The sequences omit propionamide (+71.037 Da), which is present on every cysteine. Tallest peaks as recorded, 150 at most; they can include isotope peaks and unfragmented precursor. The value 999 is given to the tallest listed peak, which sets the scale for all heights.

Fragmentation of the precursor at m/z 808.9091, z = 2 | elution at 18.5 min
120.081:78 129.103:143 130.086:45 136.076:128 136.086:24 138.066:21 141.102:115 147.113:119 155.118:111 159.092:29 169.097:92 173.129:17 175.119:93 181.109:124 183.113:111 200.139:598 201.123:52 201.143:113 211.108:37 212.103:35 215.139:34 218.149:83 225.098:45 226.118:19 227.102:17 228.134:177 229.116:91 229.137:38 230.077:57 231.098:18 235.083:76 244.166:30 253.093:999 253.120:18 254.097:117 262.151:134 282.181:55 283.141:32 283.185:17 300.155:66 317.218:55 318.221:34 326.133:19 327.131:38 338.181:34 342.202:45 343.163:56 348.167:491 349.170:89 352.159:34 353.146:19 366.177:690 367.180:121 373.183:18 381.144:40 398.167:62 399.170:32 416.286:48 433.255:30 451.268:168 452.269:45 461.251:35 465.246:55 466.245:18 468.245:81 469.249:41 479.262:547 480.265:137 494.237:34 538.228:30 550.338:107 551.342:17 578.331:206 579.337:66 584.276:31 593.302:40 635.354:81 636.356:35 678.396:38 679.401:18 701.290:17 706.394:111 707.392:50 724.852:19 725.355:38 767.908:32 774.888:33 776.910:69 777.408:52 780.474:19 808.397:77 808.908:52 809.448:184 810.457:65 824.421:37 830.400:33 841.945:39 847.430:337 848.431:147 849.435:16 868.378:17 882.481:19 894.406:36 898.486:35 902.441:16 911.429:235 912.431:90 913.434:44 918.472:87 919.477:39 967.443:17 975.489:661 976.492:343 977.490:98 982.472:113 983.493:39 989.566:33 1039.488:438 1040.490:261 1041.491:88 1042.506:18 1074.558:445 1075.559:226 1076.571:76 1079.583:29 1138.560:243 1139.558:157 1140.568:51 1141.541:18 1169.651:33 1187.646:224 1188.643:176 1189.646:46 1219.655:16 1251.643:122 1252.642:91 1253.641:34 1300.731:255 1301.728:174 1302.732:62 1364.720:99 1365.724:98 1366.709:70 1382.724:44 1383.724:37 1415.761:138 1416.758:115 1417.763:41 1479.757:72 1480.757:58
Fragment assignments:
* 136.076 = imm Y
* 141.102 = int(AP-CO)
* 169.097 = int(AP)
* 175.119 = y1+
* 201.123 = int(DL-CO)
* 225.098 = a2+
* 226.118 = int(GAP)
* 228.134 = int(VGA)
* 229.116 = int(DL)
* 229.137 = int(VGA) M+1
* 235.083 = b2-H2O+
* 253.093 = b2+
* 254.097 = b2+ M+1
* 262.151 = y2+
* 282.181 = int(APL)
* 283.185 = int(APL) M+1
* 338.181 = a3+
* 342.202 = int(DLL)
* 348.167 = b3-H2O+
* 349.170 = b3-H2O+ M+1
* 366.177 = b3+
* 367.180 = b3+ M+1
* 373.183 = y3-H2O+
* 451.268 = a4+
* 452.269 = a4+ M+1
* 461.251 = b4-H2O+
* 479.262 = b4+
* 480.265 = b4+ M+1
* 538.228 = y4+
* 550.338 = a5+
* 551.342 = a5+ M+1
* 578.331 = b5+
* 579.337 = b5+ M+1
* 635.354 = b6+
* 636.356 = b6+ M+1
* 678.396 = a7+
* 679.401 = a7+ M+1
* 701.290 = y5+
* 706.394 = b7+
* 707.392 = b7+ M+1
* 776.910 = prec-CH4SO++
* 777.408 = prec-CH4SO++ M+1
* 808.908 = prec++
* 847.430 = y7-CH4SO+
* 848.431 = y7-CH4SO+ M+1
* 849.435 = y7-CH4SO+ M+2
* 894.406 = y7-NH3+
* 911.429 = y7+
* 912.431 = y7+ M+1
* 913.434 = y7+ M+2
* 918.472 = y8-CH4SO+
* 919.477 = y8-CH4SO+ M+1
* 975.489 = y9-CH4SO+
* 976.492 = y9-CH4SO+ M+1
* 977.490 = y9-CH4SO+ M+2
* 982.472 = y8+
* 1039.488 = y9+
* 1040.490 = y9+ M+1
* 1041.491 = y9+ M+2
* 1074.558 = y10-CH4SO+
* 1075.559 = y10-CH4SO+ M+1
* 1076.571 = y10-CH4SO+ M+2
* 1079.583 = b10+
* 1138.560 = y10+
* 1139.558 = y10+ M+1
* 1140.568 = y10+ M+2
* 1187.646 = y11-CH4SO+
* 1188.643 = y11-CH4SO+ M+1
* 1189.646 = y11-CH4SO+ M+2
* 1251.643 = y11+
* 1252.642 = y11+ M+1
* 1253.641 = y11+ M+2
* 1300.731 = y12-CH4SO+
* 1301.728 = y12-CH4SO+ M+1
* 1302.732 = y12-CH4SO+ M+2
* 1364.720 = y12+
* 1365.724 = y12+ M+1
* 1415.761 = y13-CH4SO+
* 1416.758 = y13-CH4SO+ M+1
* 1417.763 = y13-CH4SO+ M+2
* 1479.757 = y13+
* 1480.757 = y13+ M+1
Leading candidate: HDLLVGAPLYM[Oxidation]ESR (prob. 99%)
Mods: oxidation on M11; Formula: C71H113N19O22S; Explained intensity: 76%; Cleavages seen: 11 of 13; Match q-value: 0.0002; Source protein: Integrin alpha-IIb (ITGA2B, P08514); Order taken from the database: P8-L9, M11-E12

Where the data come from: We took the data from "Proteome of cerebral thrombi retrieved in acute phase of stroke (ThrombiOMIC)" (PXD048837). This sample is of Homo sapiens origin. Recorded for this sample: material: cerebral thrombus; clinical group: acute ischemic stroke with large vessel occlusion; treatment: mechanical thrombectomy; extract: gel portion 130-40 kDa, in-gel tryptic digest. Proteins were proteolysed with trypsin. Acquired on Q Exactive with HCD.